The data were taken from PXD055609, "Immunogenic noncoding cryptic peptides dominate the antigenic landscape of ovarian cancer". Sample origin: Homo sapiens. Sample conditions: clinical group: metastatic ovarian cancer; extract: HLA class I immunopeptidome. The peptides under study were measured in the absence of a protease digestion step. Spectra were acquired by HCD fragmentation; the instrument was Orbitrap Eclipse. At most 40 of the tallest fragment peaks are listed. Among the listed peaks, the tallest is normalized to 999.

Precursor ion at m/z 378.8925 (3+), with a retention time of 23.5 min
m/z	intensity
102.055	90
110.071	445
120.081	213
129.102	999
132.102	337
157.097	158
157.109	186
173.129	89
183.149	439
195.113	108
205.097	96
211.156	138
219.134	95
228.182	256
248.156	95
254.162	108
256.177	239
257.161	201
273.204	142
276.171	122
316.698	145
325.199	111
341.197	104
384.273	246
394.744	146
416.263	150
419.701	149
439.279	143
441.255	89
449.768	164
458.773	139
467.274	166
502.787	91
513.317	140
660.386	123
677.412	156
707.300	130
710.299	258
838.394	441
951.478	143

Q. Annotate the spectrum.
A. 132.102: y1 +L | 219.134: y2 +S | 256.177: b2 +RV | 384.273: b3 +K | 513.317: b4 +E | 257.161: b4^2+ | 660.386: b5 +F | 394.744: b6^2+ +K | 458.773: b7^2+ +Q | 120.081: b2-NH3^2+ | 248.156: b4-H2O^2+ | 449.768: b7-H2O^2+ | 228.182: a2 | 102.055: immonium E

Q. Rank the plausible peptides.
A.
1. RVKEFKQSL | 0.99